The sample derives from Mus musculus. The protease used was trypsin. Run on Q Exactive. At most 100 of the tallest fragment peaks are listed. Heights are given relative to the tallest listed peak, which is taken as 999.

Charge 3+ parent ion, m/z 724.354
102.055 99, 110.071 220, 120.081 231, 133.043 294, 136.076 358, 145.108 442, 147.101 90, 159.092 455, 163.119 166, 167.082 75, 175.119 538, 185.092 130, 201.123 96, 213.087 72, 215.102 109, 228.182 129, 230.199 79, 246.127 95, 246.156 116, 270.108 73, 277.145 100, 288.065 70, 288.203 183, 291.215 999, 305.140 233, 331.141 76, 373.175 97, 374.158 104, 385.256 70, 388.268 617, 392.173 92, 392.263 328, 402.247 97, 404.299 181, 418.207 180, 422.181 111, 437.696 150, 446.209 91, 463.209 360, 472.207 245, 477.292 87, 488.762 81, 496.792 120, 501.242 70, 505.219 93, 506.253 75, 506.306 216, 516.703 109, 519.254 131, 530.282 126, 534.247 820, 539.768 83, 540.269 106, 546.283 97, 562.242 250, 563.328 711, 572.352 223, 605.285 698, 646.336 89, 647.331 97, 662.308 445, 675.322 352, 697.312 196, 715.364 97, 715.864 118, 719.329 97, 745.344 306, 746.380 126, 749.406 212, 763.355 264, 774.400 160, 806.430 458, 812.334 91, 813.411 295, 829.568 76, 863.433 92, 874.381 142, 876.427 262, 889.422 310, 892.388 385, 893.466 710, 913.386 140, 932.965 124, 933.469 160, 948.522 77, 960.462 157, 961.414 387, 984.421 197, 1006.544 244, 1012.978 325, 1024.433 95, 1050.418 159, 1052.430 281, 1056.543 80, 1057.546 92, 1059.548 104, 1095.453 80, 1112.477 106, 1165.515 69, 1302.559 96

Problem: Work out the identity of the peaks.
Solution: 291.22 y(1) | 392.26 y(2) | 506.31 y(3) | 563.33 y(4) | 749.41 y(5) | 806.43 y(6) | 893.47 y(7) | 1006.54 y(8) | 392.17 b(2) | 463.21 b(3) | 534.25 b(4) | 605.29 b(5) | 662.31 b(6) | 763.36 b(7) | 892.39 b(8) | 1052.43 b(9) | 1165.52 b(10) | 876.43 y(7)-NH3 | 746.38 y(12)-H2O++ | 374.16 b(2)-H2O | 745.34 b(7)-H2O | 874.38 b(8)-H2O | 506.25 a(4) | 1024.43 a(9) | 201.12 IS internal | 331.14 SGW internal | 102.06 imm(E) | 133.04 imm(C(cam)) | 159.09 imm(W) | 145.11 intact tag

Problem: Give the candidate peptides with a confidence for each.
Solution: (itraq4)-SC(cam)AAAGTEC(cam)LISGWGNTK(itraq4) - near certain

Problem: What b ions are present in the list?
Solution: b2, b3, b4, b5, b6, b7, b8, b9 and b10.

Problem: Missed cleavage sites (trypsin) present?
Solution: None present.

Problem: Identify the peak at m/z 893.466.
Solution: That peak, m/z 893.466, is y(7): the last 7 residues (SGWGNTK), charge 1+.